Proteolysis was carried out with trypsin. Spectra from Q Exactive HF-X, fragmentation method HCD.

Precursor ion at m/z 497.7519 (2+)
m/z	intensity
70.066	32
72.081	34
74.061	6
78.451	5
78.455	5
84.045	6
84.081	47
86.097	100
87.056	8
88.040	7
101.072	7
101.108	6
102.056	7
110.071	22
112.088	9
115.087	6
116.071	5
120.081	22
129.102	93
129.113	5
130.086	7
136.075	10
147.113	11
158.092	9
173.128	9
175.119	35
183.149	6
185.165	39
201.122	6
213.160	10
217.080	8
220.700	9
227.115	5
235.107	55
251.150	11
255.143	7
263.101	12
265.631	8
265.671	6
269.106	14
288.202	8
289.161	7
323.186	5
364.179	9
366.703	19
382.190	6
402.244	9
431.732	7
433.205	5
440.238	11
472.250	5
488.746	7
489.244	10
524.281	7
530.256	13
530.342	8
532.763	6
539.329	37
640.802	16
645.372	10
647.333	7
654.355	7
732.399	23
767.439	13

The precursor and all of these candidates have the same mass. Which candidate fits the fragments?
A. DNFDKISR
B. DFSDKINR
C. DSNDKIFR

B: DFSDKINR. The b and y ions that match come to 2 for A, 11 for B and 2 for C.

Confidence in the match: 99%
Fragment matches: y1 at 175.119 | y2 at 289.161 | y3 at 402.244 | y4 at 530.342 | y4(2+) at 265.671 | y5 at 645.372 | y5(2+) at 323.186 | y6 at 732.399 | y6(2+) at 366.703 | y7(2+) at 440.238 | b2 at 263.101 | y1-NH3 at 158.092 | a1 at 88.040 | a2 at 235.107 | prec-H2O(2+) at 488.746 | prec-NH3(2+) at 489.244 | Imm-K-NH3 at 84.081 | Imm-L/I at 86.097 | Imm-N at 87.056 | Imm-K at 101.108 | Imm-R-NH3 at 112.088 | Imm-F at 120.081 | Imm-R at 129.113